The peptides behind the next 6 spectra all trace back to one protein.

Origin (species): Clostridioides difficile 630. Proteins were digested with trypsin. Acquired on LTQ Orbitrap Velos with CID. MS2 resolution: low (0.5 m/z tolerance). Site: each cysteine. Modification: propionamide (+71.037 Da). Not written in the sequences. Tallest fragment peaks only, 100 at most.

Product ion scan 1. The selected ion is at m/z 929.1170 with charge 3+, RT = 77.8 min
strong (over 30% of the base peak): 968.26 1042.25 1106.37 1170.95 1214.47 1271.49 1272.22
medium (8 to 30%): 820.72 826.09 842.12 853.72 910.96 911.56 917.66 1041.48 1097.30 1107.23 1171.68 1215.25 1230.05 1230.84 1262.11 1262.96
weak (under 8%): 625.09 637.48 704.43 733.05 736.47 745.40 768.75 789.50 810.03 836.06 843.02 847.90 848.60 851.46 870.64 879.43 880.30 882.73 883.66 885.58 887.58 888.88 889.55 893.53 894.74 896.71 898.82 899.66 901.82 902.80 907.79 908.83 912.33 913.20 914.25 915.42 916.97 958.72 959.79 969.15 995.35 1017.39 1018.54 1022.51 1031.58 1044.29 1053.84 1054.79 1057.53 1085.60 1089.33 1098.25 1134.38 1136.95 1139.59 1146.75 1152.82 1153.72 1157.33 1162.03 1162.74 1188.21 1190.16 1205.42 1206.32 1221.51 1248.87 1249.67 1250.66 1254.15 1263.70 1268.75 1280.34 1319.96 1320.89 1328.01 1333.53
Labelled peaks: 745.40 = y6; 826.09 = y15(2+); 910.96 = y17(2+); 968.26 = y18(2+); 1041.48 = y19(2+); 1106.37 = y20(2+); 1170.95 = y21(2+); 1214.47 = y22(2+); 1271.49 = y23(2+); 851.46 = b7; 1022.51 = b9; 1097.30 = y20-H2O(2+); 1262.11 = y23-H2O(2+)
Shortlist:
* MINSEEFNGLDASEGFEGIIDKLEK | firm

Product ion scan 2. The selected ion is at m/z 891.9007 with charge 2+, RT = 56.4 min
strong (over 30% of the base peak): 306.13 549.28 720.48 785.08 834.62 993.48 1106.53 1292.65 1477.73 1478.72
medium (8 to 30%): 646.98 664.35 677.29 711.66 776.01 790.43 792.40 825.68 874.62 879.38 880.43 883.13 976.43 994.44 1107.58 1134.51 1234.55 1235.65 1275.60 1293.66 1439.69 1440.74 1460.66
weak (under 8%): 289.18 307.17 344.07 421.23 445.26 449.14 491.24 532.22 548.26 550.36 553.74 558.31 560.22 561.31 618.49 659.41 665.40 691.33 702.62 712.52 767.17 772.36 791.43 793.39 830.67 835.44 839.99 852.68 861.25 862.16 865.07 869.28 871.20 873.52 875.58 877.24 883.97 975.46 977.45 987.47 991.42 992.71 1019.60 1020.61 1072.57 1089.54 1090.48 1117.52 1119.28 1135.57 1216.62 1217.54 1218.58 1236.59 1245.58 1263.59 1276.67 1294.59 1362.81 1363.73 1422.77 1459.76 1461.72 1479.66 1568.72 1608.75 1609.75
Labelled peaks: 306.13 = y2; 421.23 = y3; 549.28 = y4; 664.35 = y5; 792.40 = y6; 879.38 = y7; 993.48 = y8; 1106.53 = y9; 1235.65 = y10; 1292.65 = y11; 646.98 = y11(2+); 1439.69 = y12; 720.48 = y12(2+); 1568.72 = y13; 785.08 = y13(2+); 834.62 = y14(2+); 491.24 = b4; 548.26 = b5; 677.29 = b6; 790.43 = b7; 991.42 = b9; 1234.55 = b11; 1477.73 = b13; 1608.75 = b14; 289.18 = y2-NH3; 532.22 = y4-NH3; 975.46 = y8-H2O; 976.43 = y8-NH3; 1089.54 = y9-NH3; 1275.60 = y11-NH3; 776.01 = y13-H2O(2+); 659.41 = b6-H2O; 772.36 = b7-H2O; 1216.62 = b11-H2O; 1459.76 = b13-H2O; 1460.66 = b13-NH3; 883.13 = parent-H2O(2+); 550.36 = y4 isotope; 665.40 = y5 isotope; 791.43 = b7 isotope; 793.39 = y6 isotope; 880.43 = y7 isotope; 977.45 = y8-NH3 isotope; 994.44 = y8 isotope; 1090.48 = y9-NH3 isotope; 1107.58 = y9 isotope; 1236.59 = y10 isotope; 1276.67 = y11-NH3 isotope; 1293.66 = y11 isotope; 1440.74 = y12 isotope; 1461.72 = b13-NH3 isotope; 1478.72 = b13 isotope; 1609.75 = b14 isotope
Shortlist:
* DVEFGELNSQDKDMR | firm

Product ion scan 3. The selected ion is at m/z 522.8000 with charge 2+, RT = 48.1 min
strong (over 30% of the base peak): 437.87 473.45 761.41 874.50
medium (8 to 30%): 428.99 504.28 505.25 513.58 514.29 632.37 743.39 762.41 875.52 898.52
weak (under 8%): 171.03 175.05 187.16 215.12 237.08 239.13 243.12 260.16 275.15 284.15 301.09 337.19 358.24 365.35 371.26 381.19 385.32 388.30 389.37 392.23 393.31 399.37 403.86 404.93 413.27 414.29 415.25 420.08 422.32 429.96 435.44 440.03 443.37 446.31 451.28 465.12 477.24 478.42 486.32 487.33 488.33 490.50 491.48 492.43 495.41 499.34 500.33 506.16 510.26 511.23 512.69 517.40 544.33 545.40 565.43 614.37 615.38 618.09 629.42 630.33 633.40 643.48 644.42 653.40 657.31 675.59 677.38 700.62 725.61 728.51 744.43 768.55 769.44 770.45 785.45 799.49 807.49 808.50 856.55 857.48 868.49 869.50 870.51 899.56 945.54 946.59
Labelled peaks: 260.16 = y2; 388.30 = y3; 632.37 = y5; 761.41 = y6; 874.50 = y7; 437.87 = y7(2+); 945.54 = y8; 473.45 = y8(2+); 171.03 = b2; 284.15 = b3; 413.27 = b4; 657.31 = b6; 785.45 = b7; 898.52 = b8; 499.34 = y4-H2O; 614.37 = y5-H2O; 743.39 = y6-H2O; 856.55 = y7-H2O; 428.99 = y7-H2O(2+); 510.26 = b5-H2O; 513.58 = parent-H2O(2+); 389.37 = y3 isotope; 414.29 = b4 isotope; 633.40 = y5 isotope; 762.41 = y6 isotope; 875.52 = y7 isotope; 899.56 = b8 isotope; 946.59 = y8 isotope
Shortlist:
* VALEDEKIK | firm

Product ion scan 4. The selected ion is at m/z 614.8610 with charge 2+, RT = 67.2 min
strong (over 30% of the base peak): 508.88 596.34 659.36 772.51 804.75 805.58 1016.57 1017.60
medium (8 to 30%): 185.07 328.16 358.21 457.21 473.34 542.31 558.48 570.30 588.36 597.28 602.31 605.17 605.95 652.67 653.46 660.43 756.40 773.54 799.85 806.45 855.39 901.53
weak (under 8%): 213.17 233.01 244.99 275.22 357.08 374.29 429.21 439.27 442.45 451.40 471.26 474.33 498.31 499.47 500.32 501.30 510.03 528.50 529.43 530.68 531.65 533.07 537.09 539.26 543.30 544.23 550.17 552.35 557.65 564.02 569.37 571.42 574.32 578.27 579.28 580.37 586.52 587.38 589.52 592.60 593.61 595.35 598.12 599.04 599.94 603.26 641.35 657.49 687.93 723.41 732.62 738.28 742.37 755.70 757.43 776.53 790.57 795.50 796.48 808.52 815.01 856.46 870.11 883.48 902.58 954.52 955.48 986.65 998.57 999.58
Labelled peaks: 275.22 = y2; 374.29 = y3; 473.34 = y4; 588.36 = y5; 659.36 = y6; 772.51 = y7; 901.53 = y8; 1016.57 = y9; 508.88 = y9(2+); 558.48 = y10(2+); 213.17 = b2; 328.16 = b3; 457.21 = b4; 570.30 = b5; 756.40 = b7; 855.39 = b8; 954.52 = b9; 883.48 = y8-H2O; 998.57 = y9-H2O; 439.27 = b4-H2O; 552.35 = b5-H2O; 738.28 = b7-H2O; 185.07 = a2; 429.21 = a4; 605.95 = parent-H2O(2+); 474.33 = y4 isotope; 589.52 = y5 isotope; 660.43 = y6 isotope; 757.43 = b7 isotope; 773.54 = y7 isotope; 856.46 = b8 isotope; 902.58 = y8 isotope; 955.48 = b9 isotope; 1017.60 = y9 isotope
Shortlist:
* LVDELADVVKK | firm

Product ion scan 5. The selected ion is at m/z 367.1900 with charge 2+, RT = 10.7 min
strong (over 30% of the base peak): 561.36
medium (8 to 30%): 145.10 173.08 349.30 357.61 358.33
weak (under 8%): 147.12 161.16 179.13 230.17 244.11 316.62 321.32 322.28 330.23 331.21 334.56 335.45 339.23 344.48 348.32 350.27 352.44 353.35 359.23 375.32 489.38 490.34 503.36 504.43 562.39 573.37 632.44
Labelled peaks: 375.32 = y3; 490.34 = y4; 561.36 = y5; 632.44 = y6; 173.08 = b2; 244.11 = b3; 359.23 = b4; 145.10 = a2; 358.33 = parent-H2O(2+); 562.39 = y5 isotope
Shortlist:
* TAADVEK | firm

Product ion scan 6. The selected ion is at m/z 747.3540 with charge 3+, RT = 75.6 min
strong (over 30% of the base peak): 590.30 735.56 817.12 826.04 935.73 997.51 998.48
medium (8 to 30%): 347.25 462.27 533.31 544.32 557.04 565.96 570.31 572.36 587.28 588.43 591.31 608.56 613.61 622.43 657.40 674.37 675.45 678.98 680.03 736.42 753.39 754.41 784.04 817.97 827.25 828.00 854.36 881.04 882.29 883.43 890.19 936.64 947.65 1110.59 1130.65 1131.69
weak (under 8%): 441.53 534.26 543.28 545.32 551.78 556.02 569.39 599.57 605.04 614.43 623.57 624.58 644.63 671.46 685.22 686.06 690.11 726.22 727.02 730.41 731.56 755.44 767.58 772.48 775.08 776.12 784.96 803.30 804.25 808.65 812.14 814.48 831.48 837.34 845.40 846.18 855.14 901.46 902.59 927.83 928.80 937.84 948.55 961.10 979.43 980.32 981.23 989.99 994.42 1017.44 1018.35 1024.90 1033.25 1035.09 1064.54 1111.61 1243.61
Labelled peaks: 347.25 = y3; 462.27 = y4; 533.31 = y5; 590.30 = y6; 753.39 = y7; 882.29 = y8; 997.51 = y9; 1110.59 = y10; 735.56 = y13(2+); 784.04 = y14(2+); 587.28 = b6; 674.37 = b7; 902.59 = b9; 1017.44 = b10; 1130.65 = b11; 565.96 = b11(2+); 1243.61 = b12; 622.43 = b12(2+); 680.03 = b13(2+); 826.04 = b15(2+); 854.36 = b16(2+); 890.19 = b17(2+); 947.65 = b18(2+); 572.36 = y6-H2O; 979.43 = y9-H2O; 570.31 = b6-NH3; 657.40 = b7-NH3; 557.04 = b11-H2O(2+); 817.12 = b15-H2O(2+); 881.04 = b17-H2O(2+); 534.26 = y5 isotope; 588.43 = b6 isotope; 591.31 = y6 isotope; 675.45 = b7 isotope; 883.43 = y8 isotope; 980.32 = y9-H2O isotope; 998.48 = y9 isotope; 1111.61 = y10 isotope; 1131.69 = b11 isotope
Shortlist:
* SKGNTVSPMDIIDEYGADTAR | firm

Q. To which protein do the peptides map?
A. Leucine--tRNA ligase (leuS, Q182K8).

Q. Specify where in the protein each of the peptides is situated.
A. TAADVEK (297-303), MINSEEFNGLDASEGFEGIIDKLEK (369-393), SKGNTVSPMDIIDEYGADTAR (570-590), LVDELADVVKK (623-633), DVEFGELNSQDKDMR (634-648), VALEDEKIK (774-782).

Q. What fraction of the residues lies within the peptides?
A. 88 of 806 residues covered (11%).